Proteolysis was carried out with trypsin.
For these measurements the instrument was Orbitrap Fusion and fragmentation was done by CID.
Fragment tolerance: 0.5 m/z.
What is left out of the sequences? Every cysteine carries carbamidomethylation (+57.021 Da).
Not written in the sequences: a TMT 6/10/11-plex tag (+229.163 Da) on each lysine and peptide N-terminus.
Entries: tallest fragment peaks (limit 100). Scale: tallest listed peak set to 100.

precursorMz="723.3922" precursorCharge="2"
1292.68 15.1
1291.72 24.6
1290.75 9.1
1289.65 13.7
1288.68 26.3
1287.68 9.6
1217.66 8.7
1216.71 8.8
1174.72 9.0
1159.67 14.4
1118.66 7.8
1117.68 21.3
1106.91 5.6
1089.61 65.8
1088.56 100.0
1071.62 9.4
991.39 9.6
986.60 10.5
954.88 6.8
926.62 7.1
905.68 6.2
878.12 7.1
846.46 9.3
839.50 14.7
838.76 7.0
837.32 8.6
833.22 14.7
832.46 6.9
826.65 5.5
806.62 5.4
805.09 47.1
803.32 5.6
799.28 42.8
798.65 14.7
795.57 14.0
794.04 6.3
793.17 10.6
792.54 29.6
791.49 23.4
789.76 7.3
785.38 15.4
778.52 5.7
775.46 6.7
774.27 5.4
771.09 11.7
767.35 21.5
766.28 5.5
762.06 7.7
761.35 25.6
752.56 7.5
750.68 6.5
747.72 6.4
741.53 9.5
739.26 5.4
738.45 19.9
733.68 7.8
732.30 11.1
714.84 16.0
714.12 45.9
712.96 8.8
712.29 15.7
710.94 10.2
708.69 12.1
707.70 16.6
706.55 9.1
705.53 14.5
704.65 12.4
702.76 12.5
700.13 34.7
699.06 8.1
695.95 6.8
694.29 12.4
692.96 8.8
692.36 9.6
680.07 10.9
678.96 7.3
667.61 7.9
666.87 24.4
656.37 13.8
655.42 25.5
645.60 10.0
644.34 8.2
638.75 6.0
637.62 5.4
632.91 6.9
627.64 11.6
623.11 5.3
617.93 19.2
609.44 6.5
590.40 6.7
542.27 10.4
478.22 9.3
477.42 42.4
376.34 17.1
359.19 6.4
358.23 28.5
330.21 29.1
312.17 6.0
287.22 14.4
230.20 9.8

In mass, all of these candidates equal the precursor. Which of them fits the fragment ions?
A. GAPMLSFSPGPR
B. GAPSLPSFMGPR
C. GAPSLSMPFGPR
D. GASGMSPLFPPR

Option: B; peptide: GAPSLPSFMGPR. Count the b and y ions that match: 10 for A, 14 for B, 11 for C and 6 for D.

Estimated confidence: very strong
Explained peaks: y10 = 1088.56, y10 M+1 = 1089.61, p-H2O^2 = 714.12, a2 = 330.21, b2 = 358.23, b5 = 655.42, y7 = 791.49, b9 = 1117.68, b7 = 839.50, b1 = 287.22, y11 = 1159.67, b5 M+1 = 656.37, y6 = 694.29, b8 = 986.60, b4 = 542.27, y9 = 991.39, b10 = 1174.72, b9 M+1 = 1118.66, b6 = 752.56, b2 M+1 = 359.19, y3-NH3 = 312.17